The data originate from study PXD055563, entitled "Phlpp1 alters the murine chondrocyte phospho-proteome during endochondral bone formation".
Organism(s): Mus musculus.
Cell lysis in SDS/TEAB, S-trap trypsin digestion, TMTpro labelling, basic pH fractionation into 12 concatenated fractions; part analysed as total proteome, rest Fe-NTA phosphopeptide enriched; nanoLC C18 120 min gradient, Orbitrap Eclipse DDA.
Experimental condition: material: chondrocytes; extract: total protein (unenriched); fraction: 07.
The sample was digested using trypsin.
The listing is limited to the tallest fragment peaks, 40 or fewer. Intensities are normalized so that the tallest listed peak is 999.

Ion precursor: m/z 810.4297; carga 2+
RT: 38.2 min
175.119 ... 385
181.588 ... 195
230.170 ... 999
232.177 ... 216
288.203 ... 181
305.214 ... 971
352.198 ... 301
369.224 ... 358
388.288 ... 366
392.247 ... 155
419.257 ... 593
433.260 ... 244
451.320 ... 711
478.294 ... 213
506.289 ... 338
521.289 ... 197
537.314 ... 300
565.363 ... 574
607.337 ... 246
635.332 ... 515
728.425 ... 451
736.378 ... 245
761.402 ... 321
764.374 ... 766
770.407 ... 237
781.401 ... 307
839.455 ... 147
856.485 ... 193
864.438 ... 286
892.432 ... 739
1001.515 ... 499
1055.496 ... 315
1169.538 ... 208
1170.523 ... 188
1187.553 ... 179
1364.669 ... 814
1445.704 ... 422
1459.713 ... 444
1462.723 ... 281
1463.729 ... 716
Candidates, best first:
  (tmtpro)-NSEEQYNK(tmtpro) (confidence 0.99)
Modified residues: a TMTpro tag on the N-terminus and a TMTpro tag on K8
Elemental formula: C57[13C]14H112N14[15N]4O24
Calculated monoisotopic mass: 1618.8448 Da
Error: +0.0 ppm
Share of listed intensity explained: 47%
Bond coverage: 7 of 7
Stretches of unproven order: none
Annotation:
- 451.320: y1
- 565.363: y2
- 728.425: y3
- 856.485: y4
- 419.257: b1
- 506.289: b2
- 635.332: b3
- 764.374: b4
- 892.432: b5
- 1055.496: b6
- 1169.538: b7
- 839.455: y4-NH3
- 478.294: a2
- 607.337: a3
- 736.378: a4
- 864.438: a5
- 305.214: intact tag